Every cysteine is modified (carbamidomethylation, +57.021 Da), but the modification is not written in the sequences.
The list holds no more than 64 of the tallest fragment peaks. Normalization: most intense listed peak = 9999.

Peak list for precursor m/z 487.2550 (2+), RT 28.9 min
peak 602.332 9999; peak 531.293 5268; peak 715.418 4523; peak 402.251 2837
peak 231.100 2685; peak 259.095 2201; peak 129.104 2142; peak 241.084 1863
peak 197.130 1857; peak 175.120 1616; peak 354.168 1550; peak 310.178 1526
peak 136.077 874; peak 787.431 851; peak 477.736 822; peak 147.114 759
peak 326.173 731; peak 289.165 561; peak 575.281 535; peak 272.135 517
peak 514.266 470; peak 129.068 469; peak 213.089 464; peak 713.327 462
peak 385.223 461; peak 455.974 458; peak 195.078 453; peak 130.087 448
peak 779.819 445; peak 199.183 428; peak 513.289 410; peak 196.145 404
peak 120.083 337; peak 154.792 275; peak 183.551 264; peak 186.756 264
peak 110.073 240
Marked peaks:
ion	m/z
y1	175.12
a2	231.10
b2-H2O	241.08
b2	259.10
y2-NH3	272.14
y2	289.17
b3-H2O	354.17
y3-NH3	385.22
y3	402.25
y4-NH3	514.27
y4	531.29
y5	602.33
y6	715.42
Interpretation: [Acetyl]-SEIAELNR
Posterior probability: 99%
Mods: acetylation on the N-terminus
Precursor error: +8.0 ppm
Intensity explained: 68%
Source protein: Keratin, type II cytoskeletal 4 (KRT4, P19013)
Location: 353-360
Stretches of unproven order: S1-E2

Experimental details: Taxon: Homo sapiens. Cleavage enzyme: trypsin. MS/MS fragmentation: HCD.